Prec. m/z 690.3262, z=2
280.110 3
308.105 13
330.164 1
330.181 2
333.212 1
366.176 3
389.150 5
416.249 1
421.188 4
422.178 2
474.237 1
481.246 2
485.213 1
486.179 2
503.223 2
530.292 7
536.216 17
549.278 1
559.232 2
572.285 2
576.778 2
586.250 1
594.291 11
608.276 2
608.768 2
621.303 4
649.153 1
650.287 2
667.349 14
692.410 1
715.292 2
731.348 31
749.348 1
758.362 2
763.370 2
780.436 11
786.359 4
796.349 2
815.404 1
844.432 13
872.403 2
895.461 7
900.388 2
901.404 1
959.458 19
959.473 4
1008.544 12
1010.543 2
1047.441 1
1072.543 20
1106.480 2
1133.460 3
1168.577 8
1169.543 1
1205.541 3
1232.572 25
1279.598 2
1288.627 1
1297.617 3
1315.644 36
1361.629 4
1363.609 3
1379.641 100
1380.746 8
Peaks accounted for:
- y3 +SVK, 333.212
- y5 +NM[Oxidation], 594.291
- y6 +H, 731.348
- y6++, 366.176
- y7 +I, 844.432
- y8 +D, 959.458
- y9 +L, 1072.543
- y10 +C[Carbamidomethyl], 1232.572
- b2 +FC[Carbamidomethyl], 308.105
- b3 +L, 421.188
- b4 +D, 536.216
- b6 +IH, 786.359
- b8 +NM[Oxidation], 1047.441
- y4-CH4SO, 416.249
- y5-CH4SO, 530.292
- y6-CH4SO, 667.349
- y7-CH4SO, 780.436
- y8-CH4SO, 895.461
- y9-CH4SO, 1008.544
- y10-CH4SO, 1168.577
- b10-CH4SO, 1169.543
- a2, 280.110
- a6, 758.362
- parent, 1379.641
- int(C[Carbamidomethyl]LD), 389.150
Plausible peptides:
1. FC[Carbamidomethyl]LDIHNM[Oxidation]SVK (prob. 0.99)
PTMs: carbamidomethylation on C2 and oxidation on M8; Calculated monoisotopic mass: 1378.6373 Da; Error: +0.4 ppm; Share of listed intensity explained: 74%; Cleavages seen: 7 of 10; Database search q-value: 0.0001; Cleavage: one end was not made by the enzyme

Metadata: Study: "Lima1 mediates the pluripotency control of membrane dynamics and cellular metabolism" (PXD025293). Organism of origin: Mus musculus. Conditions of this sample: treatment: proximity-dependent biotinylation of Lima1 interactors; extract: anti-biotin antibody enrichment of biotinylated peptides. Proteins were cut into peptides with trypsin. Which instrument? timsTOF Pro. Fragments with a clear isotope pattern were recalculated as singly charged ions.